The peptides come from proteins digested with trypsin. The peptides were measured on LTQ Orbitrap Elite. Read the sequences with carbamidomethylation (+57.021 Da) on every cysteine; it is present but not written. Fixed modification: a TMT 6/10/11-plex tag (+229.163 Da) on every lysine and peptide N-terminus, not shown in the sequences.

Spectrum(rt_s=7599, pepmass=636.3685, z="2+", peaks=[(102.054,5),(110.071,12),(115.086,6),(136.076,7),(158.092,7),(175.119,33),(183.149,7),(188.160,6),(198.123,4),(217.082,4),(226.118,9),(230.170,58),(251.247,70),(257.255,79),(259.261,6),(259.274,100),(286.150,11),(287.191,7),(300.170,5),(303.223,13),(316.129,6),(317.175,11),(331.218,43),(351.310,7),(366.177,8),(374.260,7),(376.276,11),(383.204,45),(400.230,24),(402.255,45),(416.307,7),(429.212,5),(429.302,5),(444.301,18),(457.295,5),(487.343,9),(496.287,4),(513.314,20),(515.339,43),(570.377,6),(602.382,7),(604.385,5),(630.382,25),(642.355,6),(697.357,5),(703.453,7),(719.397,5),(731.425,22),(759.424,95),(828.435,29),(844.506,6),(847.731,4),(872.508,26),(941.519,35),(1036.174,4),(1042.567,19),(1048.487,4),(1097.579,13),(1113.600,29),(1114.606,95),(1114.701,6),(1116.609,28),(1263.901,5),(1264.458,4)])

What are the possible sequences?
1. TIWEIPQR | 0.99

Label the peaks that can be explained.
102.054 immonium E; 158.092 y1-NH3; 175.119 y1; 230.170 intact tag; 286.150 y2-NH3; 303.223 a1; 331.218 b1; 383.204 y3-NH3; 400.230 y3; 416.307 a2; 429.212 int. IWE; 444.301 b2; 496.287 y4-NH3; 513.314 y4; 602.382 a3; 630.382 b3; 642.355 y5; 731.425 a4; 759.424 b4; 828.435 y6; 872.508 b5; 941.519 y7